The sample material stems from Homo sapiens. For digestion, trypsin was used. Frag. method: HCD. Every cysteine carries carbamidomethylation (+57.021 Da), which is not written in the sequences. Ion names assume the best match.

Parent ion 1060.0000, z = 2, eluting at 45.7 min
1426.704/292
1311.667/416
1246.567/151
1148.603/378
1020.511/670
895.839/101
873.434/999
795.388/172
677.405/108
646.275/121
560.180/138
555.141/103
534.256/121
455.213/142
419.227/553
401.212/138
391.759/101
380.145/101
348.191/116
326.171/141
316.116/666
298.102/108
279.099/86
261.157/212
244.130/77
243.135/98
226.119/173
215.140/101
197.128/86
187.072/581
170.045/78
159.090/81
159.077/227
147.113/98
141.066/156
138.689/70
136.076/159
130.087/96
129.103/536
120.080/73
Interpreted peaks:
y1 +K 147.113
y2 +N 261.157
y3 +S 348.191
y4 +A 419.227
y5 +D 534.256
y8 +PIE 873.434
y9 +F 1020.511
y10 +K 1148.603
y11 +Y 1311.667
y12 +D 1426.704
y13²⁺ +Y 795.388
b2 +GE 187.072
b3 +E 316.116
b10 1246.567
y1-H2O 129.103
y1-NH3 130.087
y2-NH3 244.130
y4-H2O 401.212
y6-NH3 646.275
b3-H2O 298.102
a2 159.077
internal LT-H2O 197.128
internal LT 215.140
internal EL 243.135
internal YD 279.099
internal TYD 380.145
imm(F) 120.080
imm(Y) 136.076
Best hit: GEELTYDYKFPIEDASNK, very high, 99%
Chemical formula: C95H139N21O34
Calculated mass: 2117.9793 Da
Precursor error: +2.9 ppm
Matched intensity: 84%
Backbone bonds with an ion: 13 of 17
Measured neutral mass: 2117.985 Da
Order taken from the database: G1-E2, L4-T5, P11-E13